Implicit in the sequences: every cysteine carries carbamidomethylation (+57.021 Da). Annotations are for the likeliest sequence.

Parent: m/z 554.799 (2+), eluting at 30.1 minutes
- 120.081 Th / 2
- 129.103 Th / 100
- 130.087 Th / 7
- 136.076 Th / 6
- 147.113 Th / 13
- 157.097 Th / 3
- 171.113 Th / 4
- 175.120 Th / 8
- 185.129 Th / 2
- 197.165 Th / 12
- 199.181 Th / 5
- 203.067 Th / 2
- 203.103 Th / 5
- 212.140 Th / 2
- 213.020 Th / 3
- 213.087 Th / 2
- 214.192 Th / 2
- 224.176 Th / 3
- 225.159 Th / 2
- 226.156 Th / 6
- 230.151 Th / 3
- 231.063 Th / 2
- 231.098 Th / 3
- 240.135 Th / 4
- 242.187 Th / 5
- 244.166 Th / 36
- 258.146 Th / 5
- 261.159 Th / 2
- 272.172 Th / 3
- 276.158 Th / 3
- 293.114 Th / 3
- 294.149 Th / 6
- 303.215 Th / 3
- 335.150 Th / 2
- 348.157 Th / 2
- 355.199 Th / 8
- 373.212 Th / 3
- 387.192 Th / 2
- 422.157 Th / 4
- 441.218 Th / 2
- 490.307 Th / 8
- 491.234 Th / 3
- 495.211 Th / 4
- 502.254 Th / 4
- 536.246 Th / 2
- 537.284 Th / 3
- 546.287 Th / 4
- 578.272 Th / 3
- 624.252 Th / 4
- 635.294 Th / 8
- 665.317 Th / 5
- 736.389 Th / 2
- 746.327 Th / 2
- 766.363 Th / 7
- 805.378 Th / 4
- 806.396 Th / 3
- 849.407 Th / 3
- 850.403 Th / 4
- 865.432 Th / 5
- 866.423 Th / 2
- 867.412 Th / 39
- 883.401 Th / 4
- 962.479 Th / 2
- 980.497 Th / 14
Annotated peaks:
y1-H2O	129.103
y7	867.412
y2	244.166
y8	980.497
y1	147.113
y3-H2O	355.199
y1-NH3	130.087
y6	766.363
imm. Y	136.076
y2-H2O	226.156
y5	665.317
b7	865.432
b2	242.187
precursor-NH3^2	546.287
internal TTYE	495.211
internal YEE	422.157
y4	502.254
b2-H2O	224.176
y7-H2O	849.407
y3	373.212
a2	214.192
b2-NH3	225.159
b8	962.479
b6	736.389
Peptide: KITTYEEPK
Probability: 0.99
Elemental formula: C50H81N11O17; Calculated mass: 1107.5812 Da; Share of listed intensity explained: 66%; Backbone bonds with an ion: 8 of 8

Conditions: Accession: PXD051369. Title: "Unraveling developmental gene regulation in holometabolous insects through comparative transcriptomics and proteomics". The biological material was derived from Bombyx mori. Experimental condition: material: whole animal; time: pupa, day 3 post-pupation; stage: pupa. Peptides were generated by digestion with trypsin. Tandem mass spectra were obtained on Orbitrap Exploris 480 by means of HCD fragmentation.